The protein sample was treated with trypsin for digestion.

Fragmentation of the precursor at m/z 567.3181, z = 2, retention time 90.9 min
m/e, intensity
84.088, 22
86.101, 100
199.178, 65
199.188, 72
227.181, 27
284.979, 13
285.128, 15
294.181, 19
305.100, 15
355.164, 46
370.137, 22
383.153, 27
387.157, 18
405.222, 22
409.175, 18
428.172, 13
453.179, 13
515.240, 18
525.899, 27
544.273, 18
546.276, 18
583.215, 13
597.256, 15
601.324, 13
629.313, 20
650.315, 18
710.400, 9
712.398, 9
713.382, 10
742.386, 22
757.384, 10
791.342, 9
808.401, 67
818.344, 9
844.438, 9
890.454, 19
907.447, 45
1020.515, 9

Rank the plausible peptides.
LLVSANNQFK
P(correct): 0.99

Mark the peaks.
808.401 is y(7); 199.178 is a(2); 907.447 is y(8); 890.454 is y(8)-17; 294.181 is y(2); 650.315 is y(5); 712.398 is b(7)

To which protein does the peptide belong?
Outer membrane beta-barrel protein (HGK51_02000, A0ABD7CB85, Helicobacter pylori), residues 292 to 301; the same sequence is also encoded elsewhere (other genes: 4).